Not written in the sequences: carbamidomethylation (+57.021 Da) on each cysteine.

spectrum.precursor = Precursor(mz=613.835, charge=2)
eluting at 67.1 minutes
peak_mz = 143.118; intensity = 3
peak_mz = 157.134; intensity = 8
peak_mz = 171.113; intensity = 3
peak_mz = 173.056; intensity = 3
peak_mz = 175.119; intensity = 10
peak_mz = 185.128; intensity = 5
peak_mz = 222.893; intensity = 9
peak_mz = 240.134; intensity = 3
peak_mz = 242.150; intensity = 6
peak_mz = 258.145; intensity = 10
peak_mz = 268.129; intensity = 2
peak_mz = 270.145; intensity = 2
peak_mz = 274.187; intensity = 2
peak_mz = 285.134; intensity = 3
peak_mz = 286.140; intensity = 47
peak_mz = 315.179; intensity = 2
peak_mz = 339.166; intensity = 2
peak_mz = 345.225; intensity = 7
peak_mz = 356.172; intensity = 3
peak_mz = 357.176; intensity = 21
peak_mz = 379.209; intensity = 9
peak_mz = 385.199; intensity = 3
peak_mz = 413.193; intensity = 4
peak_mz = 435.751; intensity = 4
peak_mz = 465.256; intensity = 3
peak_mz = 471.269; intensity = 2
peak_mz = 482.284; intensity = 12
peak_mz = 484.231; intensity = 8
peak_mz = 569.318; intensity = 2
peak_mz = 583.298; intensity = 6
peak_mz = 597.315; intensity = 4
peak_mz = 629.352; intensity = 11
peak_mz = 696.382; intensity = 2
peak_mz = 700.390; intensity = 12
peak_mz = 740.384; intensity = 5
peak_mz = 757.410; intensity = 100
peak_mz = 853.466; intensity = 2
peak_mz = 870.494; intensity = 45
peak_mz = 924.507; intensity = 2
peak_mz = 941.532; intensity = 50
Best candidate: DGIAIGAFHAVR
How sure: high
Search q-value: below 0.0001
Protein match: Cucumisin (KK1_046791, A0A151QQD5)
Position in protein: 272-283
Ions assigned: 175.12 [y1]; 274.19 [y2]; 345.23 [y3]; 482.28 [y4]; 629.35 [y5]; 700.39 [y6]; 757.41 [y7]; 379.21 [y7++]; 870.49 [y8]; 435.75 [y8++]; 941.53 [y9]; 471.27 [y9++]; 173.06 [b2]; 286.14 [b3]; 357.18 [b4]; 465.26 [y4-NH3]; 740.38 [y7-NH3]; 853.47 [y8-NH3]; 924.51 [y9-NH3]; 268.13 [b3-H2O]; 339.17 [b4-H2O]; 258.15 [a3]; 143.12 [int GI-CO]; 157.13 [int IA-CO]; 171.11 [int GI]; 185.13 [int IA]; 242.15 [int GIA]; 285.13 [int FH]; 356.17 [int AFH]; 413.19 [int GAFH]

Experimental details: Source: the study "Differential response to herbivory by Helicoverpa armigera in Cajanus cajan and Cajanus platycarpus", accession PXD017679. The biological material was derived from Cajanus cajan. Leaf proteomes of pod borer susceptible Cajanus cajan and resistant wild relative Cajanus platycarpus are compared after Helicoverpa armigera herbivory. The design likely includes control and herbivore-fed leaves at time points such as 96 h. The sample: material: leaf. Digestion protease: trypsin. Tandem mass spectra were obtained on Q Exactive HF.